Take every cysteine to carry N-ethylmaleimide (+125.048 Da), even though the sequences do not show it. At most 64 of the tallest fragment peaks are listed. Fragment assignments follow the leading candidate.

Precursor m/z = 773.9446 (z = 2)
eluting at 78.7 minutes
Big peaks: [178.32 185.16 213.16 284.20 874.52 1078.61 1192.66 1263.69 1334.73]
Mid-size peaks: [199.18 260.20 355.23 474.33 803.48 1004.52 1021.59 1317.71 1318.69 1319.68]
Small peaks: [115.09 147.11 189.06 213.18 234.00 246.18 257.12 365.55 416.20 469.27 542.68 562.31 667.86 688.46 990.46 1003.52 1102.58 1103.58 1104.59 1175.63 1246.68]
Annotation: y1 147.11; y2 260.20; y4 474.33; y6 688.46; y7 803.48; y8 874.52; y9 1021.59; y10 1078.61; y11 1192.66; y12 1263.69; y13 1334.73; y13^2 667.86; b2 213.16; b3 284.20; b4 355.23; b5 469.27; y11-NH3 1175.63; y12-NH3 1246.68; y13-NH3 1317.71; a2 185.16; int. AAN 257.12
Best hit: IVAANGFADTITLIK, confident
Modified residues: none; Elemental formula: C71H119N17O21; Error: -1.3 ppm; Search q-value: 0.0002; Residues whose order the peaks leave open: I1-V2, T10-I11, T12-L13

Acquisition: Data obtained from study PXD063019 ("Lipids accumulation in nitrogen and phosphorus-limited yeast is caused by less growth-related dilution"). Species in the dataset: Yarrowia lipolytica and Rhodotorula toruloides. The sample: strain: IFO0880; material: cells; method: label-free data-dependent acquisition, Orbitrap Fusion Lumos. The digestion used trypsin. MS/MS fragmentation: HCD.